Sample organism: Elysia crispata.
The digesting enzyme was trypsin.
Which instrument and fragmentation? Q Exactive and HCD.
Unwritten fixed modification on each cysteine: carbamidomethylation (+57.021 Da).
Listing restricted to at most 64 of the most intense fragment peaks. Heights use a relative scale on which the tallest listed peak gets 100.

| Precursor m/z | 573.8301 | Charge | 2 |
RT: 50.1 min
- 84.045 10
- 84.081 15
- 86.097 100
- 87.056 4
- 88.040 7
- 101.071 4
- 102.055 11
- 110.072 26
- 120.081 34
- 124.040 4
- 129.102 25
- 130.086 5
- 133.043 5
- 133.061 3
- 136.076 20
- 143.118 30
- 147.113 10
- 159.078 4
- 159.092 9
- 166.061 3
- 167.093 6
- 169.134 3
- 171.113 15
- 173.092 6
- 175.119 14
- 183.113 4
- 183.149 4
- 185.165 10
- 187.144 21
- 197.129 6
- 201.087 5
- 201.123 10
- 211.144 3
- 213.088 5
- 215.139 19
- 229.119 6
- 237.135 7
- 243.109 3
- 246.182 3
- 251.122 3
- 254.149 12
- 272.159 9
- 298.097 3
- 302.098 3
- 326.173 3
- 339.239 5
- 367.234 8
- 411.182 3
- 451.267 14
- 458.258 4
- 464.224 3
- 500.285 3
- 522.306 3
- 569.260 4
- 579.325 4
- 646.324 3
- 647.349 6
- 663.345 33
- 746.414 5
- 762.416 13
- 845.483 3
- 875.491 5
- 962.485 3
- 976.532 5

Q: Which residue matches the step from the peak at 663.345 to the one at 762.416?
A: The observed gap, 99.071, agrees with the residue mass of valine (V), 99.068.

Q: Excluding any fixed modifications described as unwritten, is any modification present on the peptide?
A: The answer is no.

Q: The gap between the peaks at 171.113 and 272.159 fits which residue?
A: Between the peaks lies a gap of 101.046, matching threonine (T), for which the residue mass is 101.048.

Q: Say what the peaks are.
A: imm. L/I 86.097 | imm. D 88.040 | imm. Y 136.076 | a2+ 143.118 | internal-VP-CO 169.134 | b2+ 171.113 | y1+ 175.119 | internal-VT-H2O 183.113 | internal-TI-CO 187.144 | internal-VP 197.129 | internal-VT 201.123 | internal-PD 213.088 | internal-TI 215.139 | internal-DL 229.119 | b3-H2O+ 254.149 | b3+ 272.159 | internal-PDL 326.173 | b4-H2O+ 367.234 | y3+ 451.267 | y5-NH3+ 646.324 | y5+ 663.345 | y6+ 762.416 | y7+ 875.491

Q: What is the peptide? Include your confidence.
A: AVTIVPDLYR
Probability correct: 0.99

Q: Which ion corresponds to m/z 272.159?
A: The annotation at m/z 272.159 is b3+, which stands for the first 3 residues (AVT), charge 1+.

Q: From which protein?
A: Dienelactone hydrolase domain-containing protein (RRG08_002496, A0AAE1DTV9), residues 58 to 67.

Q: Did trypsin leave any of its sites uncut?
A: None present.

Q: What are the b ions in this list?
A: b2 and b3.